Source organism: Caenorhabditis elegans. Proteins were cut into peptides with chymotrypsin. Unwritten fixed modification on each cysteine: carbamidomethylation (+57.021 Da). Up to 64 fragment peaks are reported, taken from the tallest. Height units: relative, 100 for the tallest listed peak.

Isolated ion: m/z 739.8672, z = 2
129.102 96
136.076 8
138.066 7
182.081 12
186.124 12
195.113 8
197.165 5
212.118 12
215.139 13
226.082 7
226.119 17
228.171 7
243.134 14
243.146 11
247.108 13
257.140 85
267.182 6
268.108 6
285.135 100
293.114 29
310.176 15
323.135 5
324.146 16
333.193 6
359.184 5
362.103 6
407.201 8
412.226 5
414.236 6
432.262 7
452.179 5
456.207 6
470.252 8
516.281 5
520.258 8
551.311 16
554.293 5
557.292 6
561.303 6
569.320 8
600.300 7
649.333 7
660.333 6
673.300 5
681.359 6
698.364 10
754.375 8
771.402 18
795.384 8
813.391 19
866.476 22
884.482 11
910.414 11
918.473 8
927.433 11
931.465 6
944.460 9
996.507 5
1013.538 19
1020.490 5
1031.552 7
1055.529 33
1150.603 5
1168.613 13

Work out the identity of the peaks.
immonium Y	136.076
y1	182.081
internal-GK	186.124
internal-IE-CO	215.139
internal-KV	228.171
internal-IE	243.134
internal-NK	243.146
a2	257.140
b2	285.135
y2-H2O	293.114
b3-H2O	324.146
internal-FGK	333.193
b7²⁺	407.201
internal-GKVE	414.236
internal-FGKV	432.262
b4	470.252
b5-H2O	551.311
b5	569.320
b11²⁺	649.333
b6	698.364
b7-H2O	795.384
b7	813.391
y7	910.414
b8	927.433
b9	1055.529
b10-H2O	1150.603
b10	1168.613

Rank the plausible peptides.
HFGKVEDNKIEY (secure)